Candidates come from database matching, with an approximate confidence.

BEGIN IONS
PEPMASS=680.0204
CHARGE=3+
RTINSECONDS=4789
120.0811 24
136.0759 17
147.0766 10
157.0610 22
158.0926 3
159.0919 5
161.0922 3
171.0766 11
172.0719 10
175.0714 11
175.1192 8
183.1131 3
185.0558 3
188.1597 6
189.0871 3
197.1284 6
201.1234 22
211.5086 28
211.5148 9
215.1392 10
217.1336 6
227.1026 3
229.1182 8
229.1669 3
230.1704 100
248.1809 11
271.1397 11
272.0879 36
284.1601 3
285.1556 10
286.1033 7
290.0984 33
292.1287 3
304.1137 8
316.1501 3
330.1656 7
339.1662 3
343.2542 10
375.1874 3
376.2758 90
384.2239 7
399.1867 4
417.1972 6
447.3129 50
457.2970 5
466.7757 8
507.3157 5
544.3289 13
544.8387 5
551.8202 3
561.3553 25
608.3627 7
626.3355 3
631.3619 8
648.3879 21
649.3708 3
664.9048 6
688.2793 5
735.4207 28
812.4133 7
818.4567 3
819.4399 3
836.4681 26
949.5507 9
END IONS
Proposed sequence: SSDLTSDLGNVLTSSNAK(+229.16), probability 0.99
Modified residues: a TMT 6/10/11-plex tag on K18
Intensity explained: 75%
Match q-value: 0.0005
Protein match: Acyl-CoA-binding domain-containing protein 5 (Acbd5, Q5XG73)
Location: 159-176
Organism: Mus musculus
Order taken from the database: L4-V11
Peak annotations: y1 +K(+229.16) at 376.28, y2 +A at 447.31, y3 +N at 561.36, y4 +S at 648.39, y5 +S at 735.42, y6 +T at 836.47, y7 +L at 949.55, b2 +SS at 175.07, b3 +D at 290.10, y3-17 at 544.33, y4-17 at 631.36, y6-17 at 819.44, b2-18 at 157.06, b3-18 at 272.09, b7-18 at 688.28, a2 at 147.08, int TS-28 at 161.09, int TS-18 at 171.08, int GN at 172.07, int TS at 189.09, int LT-18 at 197.13, int DL-28 at 201.12, int LT at 215.14, int DL at 229.12, int GNV at 271.14, int LGN at 285.16, int TSD-18 at 286.10, int TSD at 304.11, int SDL at 316.15, int DLT at 330.17, int LGNV at 384.22, int SDLT at 417.20, whole tag at 230.17

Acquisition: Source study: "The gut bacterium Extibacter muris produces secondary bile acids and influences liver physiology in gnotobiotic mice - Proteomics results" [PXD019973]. The sample analysed here came from Mus musculus. Experimental condition: material: liver. Peptides were produced with trypsin as the protease. The mass spectrometer was Q Exactive HF.